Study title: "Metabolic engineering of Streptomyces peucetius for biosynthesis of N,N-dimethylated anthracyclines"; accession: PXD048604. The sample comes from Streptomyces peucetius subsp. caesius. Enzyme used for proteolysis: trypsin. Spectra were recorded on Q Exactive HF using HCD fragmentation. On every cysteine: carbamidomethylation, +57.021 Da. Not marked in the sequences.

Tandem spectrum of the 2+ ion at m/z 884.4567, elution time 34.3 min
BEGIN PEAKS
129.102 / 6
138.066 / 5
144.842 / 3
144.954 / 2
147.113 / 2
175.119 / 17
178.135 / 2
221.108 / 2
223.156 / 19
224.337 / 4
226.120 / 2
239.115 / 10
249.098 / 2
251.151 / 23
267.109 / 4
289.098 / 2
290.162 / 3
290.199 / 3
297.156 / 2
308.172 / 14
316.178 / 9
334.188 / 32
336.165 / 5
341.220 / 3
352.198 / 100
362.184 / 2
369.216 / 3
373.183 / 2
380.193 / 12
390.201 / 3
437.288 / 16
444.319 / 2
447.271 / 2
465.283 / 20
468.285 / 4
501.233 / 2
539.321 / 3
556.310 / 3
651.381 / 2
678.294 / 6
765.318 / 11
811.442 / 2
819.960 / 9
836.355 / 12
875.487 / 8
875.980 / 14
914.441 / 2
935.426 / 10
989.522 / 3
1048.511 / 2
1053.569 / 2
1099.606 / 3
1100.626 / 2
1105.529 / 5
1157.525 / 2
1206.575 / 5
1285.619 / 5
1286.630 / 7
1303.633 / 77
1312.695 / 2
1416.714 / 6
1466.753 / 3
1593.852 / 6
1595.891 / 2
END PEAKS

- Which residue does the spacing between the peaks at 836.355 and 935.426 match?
  The separation is 99.071, consistent with valine (V) at residue mass 99.068.

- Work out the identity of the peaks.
  y1 at 147.11; y3 at 390.20; y5 at 678.29; y6 at 765.32; y7 at 836.36; y8 at 935.43; y9 at 1048.51; y10 at 1105.53; y11 at 1206.58; y12 at 1303.63; y13 at 1416.71; b3 at 352.20; b4 at 465.28; y1-H2O at 129.10; y4-NH3 at 501.23; y12-H2O at 1285.62; b3-H2O at 334.19; b4-H2O at 447.27; a4 at 437.29; internal HL-CO at 223.16; internal TH at 239.12; internal HL at 251.15; internal CQ at 289.10; internal GIVA at 341.22; internal LPTG at 369.22; internal PTGIV at 468.29; internal PTGIVA at 539.32; y12-H2O isotope at 1286.63

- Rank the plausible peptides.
  1. ITHLPTGIVASCQNEK - 0.99

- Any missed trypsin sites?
  None present.